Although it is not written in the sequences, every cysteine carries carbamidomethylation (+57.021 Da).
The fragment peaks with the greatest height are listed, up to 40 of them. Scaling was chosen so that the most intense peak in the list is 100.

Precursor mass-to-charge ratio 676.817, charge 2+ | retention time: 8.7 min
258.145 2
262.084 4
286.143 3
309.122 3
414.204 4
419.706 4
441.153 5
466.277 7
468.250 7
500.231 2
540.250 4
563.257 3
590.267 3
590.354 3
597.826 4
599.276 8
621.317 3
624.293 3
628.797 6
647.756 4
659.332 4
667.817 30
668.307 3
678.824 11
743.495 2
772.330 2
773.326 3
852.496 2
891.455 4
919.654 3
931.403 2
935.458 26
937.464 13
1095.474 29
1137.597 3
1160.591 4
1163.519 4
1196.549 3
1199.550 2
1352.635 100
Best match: GVTCPEQDKYR
Conf.: 0.99
Elemental formula: C56H89N17O20S | Intensity explained: 52% | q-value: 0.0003 | From protein: Myeloperoxidase (MPO, P05164) | Residues: 164-174 | Specificity: one end was not made by the enzyme
Peak labels: 466.277 [y3], 419.706 [y6 2+], 935.458 [y7], 258.145 [b3], 772.330 [b7], 667.817 [p-H2O 2+], 668.307 [p-NH3 2+], 1352.635 [p]

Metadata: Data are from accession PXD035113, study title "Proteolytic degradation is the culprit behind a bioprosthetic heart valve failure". Organism: Homo sapiens. enzyme=trypsin. For these measurements the instrument was maXis.